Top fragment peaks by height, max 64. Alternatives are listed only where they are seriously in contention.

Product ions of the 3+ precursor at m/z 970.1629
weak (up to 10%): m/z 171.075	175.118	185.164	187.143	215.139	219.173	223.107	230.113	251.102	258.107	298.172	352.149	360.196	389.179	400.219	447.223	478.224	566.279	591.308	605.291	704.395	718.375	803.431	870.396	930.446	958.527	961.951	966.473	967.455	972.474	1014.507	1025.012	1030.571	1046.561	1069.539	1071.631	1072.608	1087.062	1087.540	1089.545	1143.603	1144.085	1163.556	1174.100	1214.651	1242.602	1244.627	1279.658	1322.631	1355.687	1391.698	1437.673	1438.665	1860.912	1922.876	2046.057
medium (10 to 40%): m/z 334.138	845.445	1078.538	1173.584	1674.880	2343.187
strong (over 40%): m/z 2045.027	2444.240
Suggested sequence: SYTITGLQPGTDYK(me2)IYLYTLNDNAR (85%) or something unlisted (15%)
Elemental formula: C132H202N32O42
Monoisotopic mass: 2907.4654 Da
Mass error: +0.5 ppm
Cleavages seen: 10 of 24
Precursor neutral mass: 2907.467 Da
Order not shown by the fragments: S1-Y2, G6-Q8, P9-D12, Y13-K14, Y16-D22, N23-A24
Identified fragments: y(1) 175.118; internal-TI-CO 187.143; internal-TI 215.139; a(2) 223.107; b(2) 251.102; b(3)-H2O 334.138; b(3) 352.149; y(3) 360.196; internal-TGLQ 400.219; b(4)-H2O 447.223; b(5) 566.279; b(6)-H2O 605.291; b(7)-H2O 718.375; y(17)-NH3^2+ 1014.507; y(18)-NH3^2+ 1078.538; y(10) 1242.602; y(11) 1355.687; y(13) 1674.880; y(17) 2045.027; y(20) 2343.187; y(21) 2444.240

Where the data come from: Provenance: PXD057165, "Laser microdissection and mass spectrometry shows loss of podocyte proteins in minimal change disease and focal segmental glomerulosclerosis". The sample derives from Homo sapiens. Recorded for this sample: material: kidney glomeruli (laser-microdissected, FFPE biopsy); clinical group: primary focal segmental glomerulosclerosis. Protease used: trypsin. Source instrument: Q Exactive.